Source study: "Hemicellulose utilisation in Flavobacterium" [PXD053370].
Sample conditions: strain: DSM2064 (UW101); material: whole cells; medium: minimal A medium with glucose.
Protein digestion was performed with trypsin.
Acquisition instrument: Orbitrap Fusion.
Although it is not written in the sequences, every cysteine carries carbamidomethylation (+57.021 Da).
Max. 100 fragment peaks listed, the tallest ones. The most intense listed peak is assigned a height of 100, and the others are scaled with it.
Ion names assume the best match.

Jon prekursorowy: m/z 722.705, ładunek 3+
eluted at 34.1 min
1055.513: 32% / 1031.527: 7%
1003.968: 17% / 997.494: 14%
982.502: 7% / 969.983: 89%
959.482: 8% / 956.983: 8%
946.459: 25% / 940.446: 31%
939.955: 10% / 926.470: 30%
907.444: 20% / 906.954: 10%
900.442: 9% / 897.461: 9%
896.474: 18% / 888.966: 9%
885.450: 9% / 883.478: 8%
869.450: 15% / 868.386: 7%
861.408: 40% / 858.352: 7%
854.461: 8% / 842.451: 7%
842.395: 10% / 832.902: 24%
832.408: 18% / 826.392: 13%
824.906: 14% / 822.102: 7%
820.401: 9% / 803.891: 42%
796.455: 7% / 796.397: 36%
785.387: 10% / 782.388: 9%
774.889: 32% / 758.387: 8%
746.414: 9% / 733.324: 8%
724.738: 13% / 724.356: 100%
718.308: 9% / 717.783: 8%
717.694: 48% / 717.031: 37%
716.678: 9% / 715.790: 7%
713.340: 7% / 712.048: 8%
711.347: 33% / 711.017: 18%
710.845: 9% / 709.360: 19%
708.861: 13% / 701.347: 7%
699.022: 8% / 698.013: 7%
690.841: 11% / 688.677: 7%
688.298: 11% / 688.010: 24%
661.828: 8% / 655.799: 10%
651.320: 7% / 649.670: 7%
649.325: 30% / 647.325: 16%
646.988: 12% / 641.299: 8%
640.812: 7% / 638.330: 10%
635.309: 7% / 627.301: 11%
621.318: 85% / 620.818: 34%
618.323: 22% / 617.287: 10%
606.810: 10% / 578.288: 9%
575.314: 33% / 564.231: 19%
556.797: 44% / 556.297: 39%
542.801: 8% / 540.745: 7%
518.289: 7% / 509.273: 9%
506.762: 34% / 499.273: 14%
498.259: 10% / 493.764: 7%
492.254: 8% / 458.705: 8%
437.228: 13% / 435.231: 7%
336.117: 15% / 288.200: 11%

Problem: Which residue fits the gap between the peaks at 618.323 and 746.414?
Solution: The gap amounts to 128.091; the matching residue is lysine (K) at residue mass 128.095.

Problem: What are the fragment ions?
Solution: 288.200 = y2, 518.289 = y4, 575.314 = y5, 869.450 = y7, 435.231 = y7 2+, 926.470 = y8, 1055.513 = y9, 710.845 = y12 2+, 774.889 = y13 2+, 832.408 = y14 2+, 969.983 = y16 2+, 618.323 = b5, 746.414 = b6, 883.478 = b7, 506.762 = b8 2+, 556.297 = b9 2+, 620.818 = b10 2+, 649.325 = b11 2+, 796.397 = b13 2+, 824.906 = b14 2+, 939.955 = b16 2+, 640.812 = b11-NH3 2+, 717.031 = prec-NH3 3+, 556.797 = b9 2+ iso1, 832.902 = y14 2+ iso1

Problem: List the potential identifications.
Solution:
1. NIFKDKHEVEGFFGTELR (confident)